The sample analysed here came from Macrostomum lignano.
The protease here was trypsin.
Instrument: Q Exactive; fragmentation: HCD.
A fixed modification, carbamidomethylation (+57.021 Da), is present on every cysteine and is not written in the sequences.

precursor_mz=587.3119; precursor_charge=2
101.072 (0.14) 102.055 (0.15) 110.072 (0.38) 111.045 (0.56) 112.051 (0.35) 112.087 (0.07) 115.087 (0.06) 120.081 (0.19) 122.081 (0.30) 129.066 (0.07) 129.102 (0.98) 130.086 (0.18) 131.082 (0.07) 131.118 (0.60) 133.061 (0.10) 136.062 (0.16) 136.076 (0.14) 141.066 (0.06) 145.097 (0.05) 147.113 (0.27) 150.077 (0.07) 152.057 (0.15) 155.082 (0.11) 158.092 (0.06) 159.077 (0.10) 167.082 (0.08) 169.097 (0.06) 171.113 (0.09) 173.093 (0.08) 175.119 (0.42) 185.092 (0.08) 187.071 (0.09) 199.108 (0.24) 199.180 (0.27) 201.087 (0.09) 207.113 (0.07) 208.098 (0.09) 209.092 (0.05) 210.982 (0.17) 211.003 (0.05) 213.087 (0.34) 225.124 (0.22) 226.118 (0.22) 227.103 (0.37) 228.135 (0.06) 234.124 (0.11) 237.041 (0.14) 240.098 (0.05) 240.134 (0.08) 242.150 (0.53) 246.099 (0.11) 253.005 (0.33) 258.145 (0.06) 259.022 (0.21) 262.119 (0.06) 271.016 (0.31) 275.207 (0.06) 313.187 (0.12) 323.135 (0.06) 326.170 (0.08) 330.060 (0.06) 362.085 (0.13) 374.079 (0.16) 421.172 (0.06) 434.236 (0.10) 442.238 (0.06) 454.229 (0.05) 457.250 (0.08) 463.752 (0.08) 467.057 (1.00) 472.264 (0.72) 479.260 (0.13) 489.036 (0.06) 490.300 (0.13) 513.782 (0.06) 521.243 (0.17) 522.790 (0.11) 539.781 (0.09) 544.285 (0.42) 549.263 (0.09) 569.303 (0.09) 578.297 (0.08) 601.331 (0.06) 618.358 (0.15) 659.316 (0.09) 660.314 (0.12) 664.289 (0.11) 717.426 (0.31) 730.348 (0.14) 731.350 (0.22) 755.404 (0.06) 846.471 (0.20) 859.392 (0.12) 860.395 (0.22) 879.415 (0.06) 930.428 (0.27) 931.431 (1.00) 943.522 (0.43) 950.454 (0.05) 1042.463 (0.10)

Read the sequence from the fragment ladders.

Precursor m/z = 587.3119, charge = 2+, neutral mass = 1172.609 Da.

The y ions, taken from the C-terminus, build up from water plus a proton (19.018):
y1 147.113: +128.095 = K
y2 275.207: +128.094 = K
y4 490.300: +215.093 = a gap that fits N + T, or Q + S (order open)
y5 618.358: +128.058 = Q
y6 717.426: +99.068 = V
y7 846.471: +129.045 = E
y8 943.522: +97.051 = P
Delta mass, final y ion to intact peptide (MH+): 230.09 = a gap that fits E + T, or M + V (order open)

Result: <230.09>PEVQ<215.093>KK, incomplete where a mass is shown.

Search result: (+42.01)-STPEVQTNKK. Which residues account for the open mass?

230.09 = (+42.01)-ST (calculated 230.090)
215.093 = TN (calculated 215.091)
The peptide's calculated mass is 1172.604 Da.

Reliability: secure, 99%
Matched peaks:
101.072: immonium Q
102.055: a1
129.102: y1-H2O
130.086: y1-NH3
147.113: y1
213.087: b2-H2O
275.207: y2
463.752: y8-NH3++
472.264: y8++
490.300: y4
513.782: y9-H2O++
522.790: y9++
601.331: y5-NH3
618.358: y5
717.426: y6
846.471: y7
943.522: y8
Likely interfering peptide: LQAEADSGPQR/2 at m/z 586.29, with y1 175.119, b2 242.150, b3 313.187, y4 457.250, y5 544.285, y6 659.316, y7 730.348, y8 859.392, y9 930.428